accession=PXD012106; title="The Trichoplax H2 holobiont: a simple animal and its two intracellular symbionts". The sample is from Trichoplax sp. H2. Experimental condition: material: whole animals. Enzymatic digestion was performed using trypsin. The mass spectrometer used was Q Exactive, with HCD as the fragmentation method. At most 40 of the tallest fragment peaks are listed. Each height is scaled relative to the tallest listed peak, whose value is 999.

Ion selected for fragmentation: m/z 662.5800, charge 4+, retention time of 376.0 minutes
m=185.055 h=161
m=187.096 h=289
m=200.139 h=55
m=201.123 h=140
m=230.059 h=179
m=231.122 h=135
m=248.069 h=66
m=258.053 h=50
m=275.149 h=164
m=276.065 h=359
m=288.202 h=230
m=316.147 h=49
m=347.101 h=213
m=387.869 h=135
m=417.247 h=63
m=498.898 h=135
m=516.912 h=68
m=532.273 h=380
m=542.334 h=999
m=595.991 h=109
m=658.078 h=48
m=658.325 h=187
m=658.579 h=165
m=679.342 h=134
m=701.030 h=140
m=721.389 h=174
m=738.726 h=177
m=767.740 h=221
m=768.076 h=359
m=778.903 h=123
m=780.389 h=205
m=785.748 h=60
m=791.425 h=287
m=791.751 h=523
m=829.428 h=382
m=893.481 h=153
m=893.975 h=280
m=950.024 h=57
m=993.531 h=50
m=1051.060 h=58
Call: C(cam)DASLDSIKTDNEDQRIGVEIIR
Estimated probability: 99%
Modified residues: carbamidomethylation on C1
Molecular formula: C108H183N33O42S
Precursor mass error: -0.4 ppm
Intensity explained: 65%
Bonds covered: 12 of 22
Protein match: Heat shock protein 60 (TRIADDRAFT_54071, B3RR11)
Measured neutral mass: 2646.291 Da
Order not shown by the fragments: C1-D2, N12-D14, Q15-I21, I22-R23
Ions assigned: 542.334 y9++, 829.428 y14++, 276.065 b2+, 768.076 y20+++ isotope, 791.425 y21+++, 893.975 y15++ isotope, 288.202 y2+, 767.740 y20+++, 347.101 b3+, 658.325 prec-NH3++++, 738.726 y19+++, 721.389 y12++, 658.579 prec-NH3++++ isotope, 893.481 y15++, 201.123 internal SL, 701.030 y18+++, 778.903 y13++, 595.991 y15+++, 248.069 a2+, 1051.060 y18++, 950.024 y16++, 258.053 b2-H2O+, 993.531 y17++, 316.147 internal SLD, 658.078 prec-H2O++++